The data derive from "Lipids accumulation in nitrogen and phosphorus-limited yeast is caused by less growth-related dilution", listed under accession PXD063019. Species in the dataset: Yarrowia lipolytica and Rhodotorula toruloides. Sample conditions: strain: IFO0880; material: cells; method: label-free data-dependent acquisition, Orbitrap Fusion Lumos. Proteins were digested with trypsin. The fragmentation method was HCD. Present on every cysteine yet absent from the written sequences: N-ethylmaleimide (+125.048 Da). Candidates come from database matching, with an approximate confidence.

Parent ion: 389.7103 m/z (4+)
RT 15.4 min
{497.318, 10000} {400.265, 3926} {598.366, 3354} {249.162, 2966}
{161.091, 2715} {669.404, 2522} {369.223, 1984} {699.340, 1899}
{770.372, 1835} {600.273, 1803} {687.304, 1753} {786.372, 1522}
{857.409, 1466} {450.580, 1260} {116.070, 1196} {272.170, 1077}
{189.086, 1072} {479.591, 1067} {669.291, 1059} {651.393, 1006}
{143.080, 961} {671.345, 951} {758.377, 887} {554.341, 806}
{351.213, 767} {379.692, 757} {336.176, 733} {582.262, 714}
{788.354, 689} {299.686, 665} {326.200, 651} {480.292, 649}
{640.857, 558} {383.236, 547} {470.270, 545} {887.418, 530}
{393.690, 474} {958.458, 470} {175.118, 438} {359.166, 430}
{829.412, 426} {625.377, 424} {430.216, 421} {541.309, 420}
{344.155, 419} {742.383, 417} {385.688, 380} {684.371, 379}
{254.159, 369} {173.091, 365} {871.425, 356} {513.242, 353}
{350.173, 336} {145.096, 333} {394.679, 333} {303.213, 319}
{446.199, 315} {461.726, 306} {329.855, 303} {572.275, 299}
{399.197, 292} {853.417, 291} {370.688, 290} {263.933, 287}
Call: TSSDRPGSVATPPRK
Conf.: very high, 99%
Not ruled out: none in contention
Modified residues: none | Formula: C64H110N22O23 | Calculated mass: 1554.8114 Da | Error: +0.4 ppm | Intensity explained: 54% | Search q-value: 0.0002 | Order not shown by the fragments: T1-S2, D4-S8, R14-K15
Annotated peaks: y2+ (303.213); y3+ (400.265); y4+ (497.318); y4++ (249.162); y5+ (598.366); y5++ (299.686); y6+ (669.404); y12++ (640.857); y13++ (684.371); b2+ (189.086); b8+ (788.354); b8++ (394.679); b9+ (887.418); b10+ (958.458); y3-NH3+ (383.236); y4-NH3+ (480.292); y6-H2O+ (651.393); y6-H2O++ (326.200); a2+ (161.091); internal AT-CO (145.096); internal AT (173.091); internal RP (254.159); internal PPR (351.213); internal SDR (359.166); internal SSDR (446.199)